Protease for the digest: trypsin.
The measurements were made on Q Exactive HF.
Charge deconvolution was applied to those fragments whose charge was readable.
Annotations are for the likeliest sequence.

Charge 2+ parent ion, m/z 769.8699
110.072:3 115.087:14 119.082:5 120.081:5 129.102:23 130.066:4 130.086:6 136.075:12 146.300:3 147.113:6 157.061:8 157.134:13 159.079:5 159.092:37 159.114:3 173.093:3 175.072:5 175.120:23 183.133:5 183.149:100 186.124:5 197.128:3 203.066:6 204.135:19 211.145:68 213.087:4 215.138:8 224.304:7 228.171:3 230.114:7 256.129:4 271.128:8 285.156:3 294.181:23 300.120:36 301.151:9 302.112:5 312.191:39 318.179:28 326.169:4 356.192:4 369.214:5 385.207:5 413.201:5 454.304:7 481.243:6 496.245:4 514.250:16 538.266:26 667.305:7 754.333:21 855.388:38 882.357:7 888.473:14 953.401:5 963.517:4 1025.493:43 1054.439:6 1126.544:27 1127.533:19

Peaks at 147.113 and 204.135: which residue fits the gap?
Spacing 57.022 -> glycine (G), residue mass 57.021.

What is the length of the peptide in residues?
A total of 15 residues.

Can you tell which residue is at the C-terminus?
That is lysine (K).

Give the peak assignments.
mz,ion
147.113,y(1) +K
204.135,y(2) +G
318.179,y(3) +N
481.243,y(4) +Y
538.266,y(5) +G
667.305,y(6) +E
754.333,y(7) +S
855.388,y(8) +T
1025.493,y(10) +GL
1126.544,y(11) +T
203.066,b(2) +SD
300.120,b(3) +P
413.201,b(4) +L
514.250,b(5) +T
129.102,y(1)-H2O
130.086,y(1)-NH3
186.124,y(2)-H2O
301.151,y(3)-NH3
496.245,b(5)-H2O
175.072,a(2)
385.207,a(4)
294.181,PLT-H2O internal
312.191,PLT internal
369.214,PLTG internal
136.075,imm(Y)

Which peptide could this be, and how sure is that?
SDPLTGLTSEGYNGK
Probability correct: 0.99

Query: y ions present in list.
y1, y2, y3, y4, y5, y6, y7, y8, y10 and y11.